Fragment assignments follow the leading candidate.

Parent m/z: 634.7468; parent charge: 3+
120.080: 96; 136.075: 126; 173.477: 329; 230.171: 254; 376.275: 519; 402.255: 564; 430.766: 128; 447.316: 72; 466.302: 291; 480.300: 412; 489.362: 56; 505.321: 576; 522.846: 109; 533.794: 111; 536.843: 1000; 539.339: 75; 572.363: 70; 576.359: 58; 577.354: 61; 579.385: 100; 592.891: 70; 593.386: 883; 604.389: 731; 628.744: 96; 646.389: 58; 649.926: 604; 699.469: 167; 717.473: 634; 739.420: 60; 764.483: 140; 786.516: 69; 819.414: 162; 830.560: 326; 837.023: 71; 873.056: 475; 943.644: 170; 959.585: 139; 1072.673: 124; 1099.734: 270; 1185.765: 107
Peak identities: 376.275 y1 +K[+229.1629], 505.321 y2 +E, 604.389 y3 +V, 717.473 y4 +L, 830.560 y5 +L, 943.644 y6 +L, 1099.734 y8 +GV, 786.516 y10^2 +K[+229.1629]D, 402.255 b3^2 +[+229.1629]-TK[+229.1629]D, 430.766 b4^2 +G, 959.585 b5 +V, 480.300 b5^2, 1072.673 b6 +L, 536.843 b6^2, 1185.765 b7 +L, 593.386 b7^2, 649.926 b8^2 +L, 699.469 b9^2 +V, 628.744 p-18^3, 230.171 whole tag
Rank 1: [+229.1629]-TK[+229.1629]DGVLLLVEK[+229.1629], probability 0.99
Modified residues: a TMT 6/10/11-plex tag on the N-terminus, a TMT 6/10/11-plex tag on K2 and a TMT 6/10/11-plex tag on K11 | Formula: C79[13C]12H159N16[15N]3O23 | Intensity explained: 75% | Backbone bonds with an ion: 9 of 10 | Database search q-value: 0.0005 | Protein: Cullin family profile domain-containing protein (CHLRE_17g734400v5, A0A2K3CR94) | Measured neutral mass: 1901.219 Da

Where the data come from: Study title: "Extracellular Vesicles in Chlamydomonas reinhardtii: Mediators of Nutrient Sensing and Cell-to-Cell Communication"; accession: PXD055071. The sample was prepared from Chlamydomonas reinhardtii. Digestion: trypsin. The instrument in this experiment was Orbitrap Fusion; ions were fragmented by HCD.